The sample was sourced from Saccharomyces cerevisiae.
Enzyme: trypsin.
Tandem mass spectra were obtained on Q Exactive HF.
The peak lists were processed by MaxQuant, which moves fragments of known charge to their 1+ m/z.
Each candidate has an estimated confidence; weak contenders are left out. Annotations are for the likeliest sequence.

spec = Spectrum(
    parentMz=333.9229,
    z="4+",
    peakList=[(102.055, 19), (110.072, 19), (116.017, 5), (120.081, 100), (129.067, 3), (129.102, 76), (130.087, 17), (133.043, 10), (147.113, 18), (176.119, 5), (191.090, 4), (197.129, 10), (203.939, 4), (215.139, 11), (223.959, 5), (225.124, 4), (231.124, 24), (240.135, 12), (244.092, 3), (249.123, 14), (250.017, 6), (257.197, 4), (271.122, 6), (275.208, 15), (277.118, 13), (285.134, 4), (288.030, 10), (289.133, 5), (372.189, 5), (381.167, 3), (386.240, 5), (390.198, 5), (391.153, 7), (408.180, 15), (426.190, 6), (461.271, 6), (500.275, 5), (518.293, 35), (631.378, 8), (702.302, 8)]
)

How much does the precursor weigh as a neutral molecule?
Subtract 1.00728 from the m/z and multiply the result by 4: 1331.662 Da.

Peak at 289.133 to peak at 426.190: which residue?
The spacing comes out at 137.057. That corresponds to histidine (H), residue mass 137.059.

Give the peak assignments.
147.11 → y1 +K
275.21 → y2 +K
461.27 → y4 +GE
518.29 → y5 +G
631.38 → y6 +L
289.13 → b2 +C(+57.02)K
426.19 → b3 +H
702.30 → b5 +FE
129.10 → y1-H2O
130.09 → y1-NH3
257.20 → y2-H2O
386.24 → y3-H2O
271.12 → b2-H2O
408.18 → b3-H2O
133.04 → a1
244.09 → GGE internal
249.12 → FE-CO internal
277.12 → FE internal
285.13 → HF internal
372.19 → GGEK internal
102.06 → imm E
110.07 → imm H
120.08 → imm F

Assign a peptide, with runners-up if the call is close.
C(+57.02)KHFELGGEKK
Match confidence: near certain
Runners-up: nothing close

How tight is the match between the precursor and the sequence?
m/z calculated: 333.9237. Resulting error: -2.3 ppm.

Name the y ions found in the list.
y1, y2, y4, y5 and y6.

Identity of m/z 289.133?
What appears at m/z 289.133 is b2, namely the first 2 residues (CK), charge 1+.